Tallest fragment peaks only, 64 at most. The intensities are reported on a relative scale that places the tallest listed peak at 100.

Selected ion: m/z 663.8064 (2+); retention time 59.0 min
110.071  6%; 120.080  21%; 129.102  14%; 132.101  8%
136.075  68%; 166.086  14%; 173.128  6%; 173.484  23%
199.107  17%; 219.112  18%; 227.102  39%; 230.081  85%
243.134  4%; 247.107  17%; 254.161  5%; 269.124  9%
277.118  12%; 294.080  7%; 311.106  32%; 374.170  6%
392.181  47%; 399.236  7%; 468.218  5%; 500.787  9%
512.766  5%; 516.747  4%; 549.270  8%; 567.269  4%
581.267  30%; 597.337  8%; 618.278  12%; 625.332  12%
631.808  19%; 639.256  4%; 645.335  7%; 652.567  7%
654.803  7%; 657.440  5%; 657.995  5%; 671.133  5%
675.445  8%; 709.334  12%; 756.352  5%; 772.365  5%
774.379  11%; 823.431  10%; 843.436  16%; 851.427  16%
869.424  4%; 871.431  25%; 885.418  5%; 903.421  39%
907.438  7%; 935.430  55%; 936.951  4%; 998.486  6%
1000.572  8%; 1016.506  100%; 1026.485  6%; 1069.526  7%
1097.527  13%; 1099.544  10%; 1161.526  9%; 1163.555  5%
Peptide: YM(ox)IERPEPEF
ID confidence: high, 99%
Could also be: none in contention
Calculated monoisotopic mass: 1325.5962 Da | Error: +1.6 ppm | Bond coverage: 7 of 9 | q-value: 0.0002 | Taxon: Homo sapiens | Observed mass: 1325.598 Da
Assigned peaks:
120.080	immonium F
136.075	immonium Y
166.086	y1
199.107	int PE-CO
227.102	int PE
243.134	int IE
247.107	b2-CH4SO
254.161	int RP
277.118	y2-H2O
311.106	b2
374.170	y3-H2O
392.181	y3
399.236	int IER
468.218	b7^2
516.747	b8^2
581.267	b9^2
618.278	y5
631.808	precursor-CH4SO^2
645.335	b5-CH4SO
654.803	precursor-H2O^2
709.334	b5
774.379	y6
871.431	b7-CH4SO
885.418	y7-H2O
903.421	y7
907.438	a7
935.430	b7
998.486	y8-H2O
1016.506	y8
1097.527	b9-CH4SO
1099.544	y9-CH4SO
1161.526	b9

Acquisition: In terms of species, the sample is from Homo sapiens. Sample conditions: run type: fraction series; strain: SK-N-MC expressing HLA-A*02:01; material: cells; health: Ewing sarcoma; treatment: interferon gamma; dose: 100 IU/mL; time: 24 h; extract: HLA class I peptides (bb7.2 immunoprecipitation); fraction: 1. Protease: none. The spectra come from Orbitrap Fusion, and fragmentation was by HCD.